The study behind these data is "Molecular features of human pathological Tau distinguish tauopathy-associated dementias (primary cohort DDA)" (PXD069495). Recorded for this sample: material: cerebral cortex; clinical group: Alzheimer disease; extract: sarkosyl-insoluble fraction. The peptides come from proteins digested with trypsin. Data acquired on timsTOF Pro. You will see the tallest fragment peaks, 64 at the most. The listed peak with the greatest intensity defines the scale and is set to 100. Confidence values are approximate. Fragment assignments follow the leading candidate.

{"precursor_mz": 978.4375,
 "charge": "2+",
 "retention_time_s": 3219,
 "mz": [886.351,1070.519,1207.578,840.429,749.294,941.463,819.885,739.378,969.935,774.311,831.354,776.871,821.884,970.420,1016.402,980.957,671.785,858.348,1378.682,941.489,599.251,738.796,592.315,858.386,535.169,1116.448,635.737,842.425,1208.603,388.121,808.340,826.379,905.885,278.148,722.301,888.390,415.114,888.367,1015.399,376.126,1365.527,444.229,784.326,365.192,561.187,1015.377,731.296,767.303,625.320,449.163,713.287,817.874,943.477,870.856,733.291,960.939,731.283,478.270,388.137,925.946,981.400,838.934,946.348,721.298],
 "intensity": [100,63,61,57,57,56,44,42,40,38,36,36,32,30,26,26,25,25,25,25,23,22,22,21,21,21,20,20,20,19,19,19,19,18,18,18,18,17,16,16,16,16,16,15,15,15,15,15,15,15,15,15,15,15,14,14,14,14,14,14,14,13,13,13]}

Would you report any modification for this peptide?
Yes, namely propionamide on C5.

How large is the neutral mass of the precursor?
1954.860 Da, which is the difference m/z − 1.00728 multiplied by 2.

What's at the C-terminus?
Residue: lysine (K).

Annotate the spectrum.
278.148 (y_2); 478.270 (y_4); 592.315 (y_5); 739.378 (y_6); 840.429 (y_7); 941.463 (y_8); 1070.519 (y_9); 1207.578 (y_10); 819.885 (y_14++); 749.294 (b_7); 886.351 (b_8); 1015.399 (b_9); 1116.448 (b_10); 561.187 (b_5-H2O); 731.283 (b_7-H2O); 731.296 (b_13-NH3++); 774.311 (b_14-H2O++); 831.354 (b_15-NH3++); 721.298 (a_7); 969.935 (prec-NH3++)

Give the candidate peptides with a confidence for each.
GMESC(pam)GIHETTFNSIMK (0.99)

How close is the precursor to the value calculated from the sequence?
That is an error of +0.9 ppm, since the calculated m/z is 978.4366.

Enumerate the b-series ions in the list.
b7, b8, b9 and b10.

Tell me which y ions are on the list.
y2, y4, y5, y6, y7, y8, y9, y10 and y14.